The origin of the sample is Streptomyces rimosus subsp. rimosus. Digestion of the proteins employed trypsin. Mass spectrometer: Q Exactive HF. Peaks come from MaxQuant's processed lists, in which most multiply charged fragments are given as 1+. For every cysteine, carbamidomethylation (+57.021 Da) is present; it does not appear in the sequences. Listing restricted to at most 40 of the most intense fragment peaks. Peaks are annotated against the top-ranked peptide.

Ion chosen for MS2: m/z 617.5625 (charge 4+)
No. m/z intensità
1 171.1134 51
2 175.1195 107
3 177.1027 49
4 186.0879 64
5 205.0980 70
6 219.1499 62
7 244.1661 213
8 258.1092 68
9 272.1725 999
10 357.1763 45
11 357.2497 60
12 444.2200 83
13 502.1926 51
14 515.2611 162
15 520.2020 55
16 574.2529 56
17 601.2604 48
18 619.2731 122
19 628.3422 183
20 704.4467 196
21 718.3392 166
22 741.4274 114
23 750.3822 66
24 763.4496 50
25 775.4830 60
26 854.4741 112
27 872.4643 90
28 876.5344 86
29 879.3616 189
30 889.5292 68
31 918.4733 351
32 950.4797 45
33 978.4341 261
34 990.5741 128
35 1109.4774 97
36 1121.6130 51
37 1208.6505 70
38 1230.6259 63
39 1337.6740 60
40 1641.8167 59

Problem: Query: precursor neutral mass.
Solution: Result 2466.221 Da; calc: (m/z − 1.00728) × 4.

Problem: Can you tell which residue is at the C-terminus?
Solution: Lysine, written K.

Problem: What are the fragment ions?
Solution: y2 +PK = 244.1661 | y3 +L = 357.2497 | y6 +PHL = 704.4467 | y7 +A = 775.4830 | y8 +N = 889.5292 | y9 +T = 990.5741 | y10 +M = 1121.6130 | y11 +S = 1208.6505 | b3 +AGE = 258.1092 | b5 +FD = 520.2020 | b6 +V = 619.2731 | b7 +V = 718.3392 | b5-H2O = 502.1926 | b6-H2O = 601.2604 | int(AGG) = 186.0879

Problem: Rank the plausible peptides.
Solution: AGEFDVVVAGGQESMTNAPHLLPK (99%)

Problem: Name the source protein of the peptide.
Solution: Probable acetyl-CoA acetyltransferase (SRIMR7_12435, A0ABY3Z019), residues 111 to 134.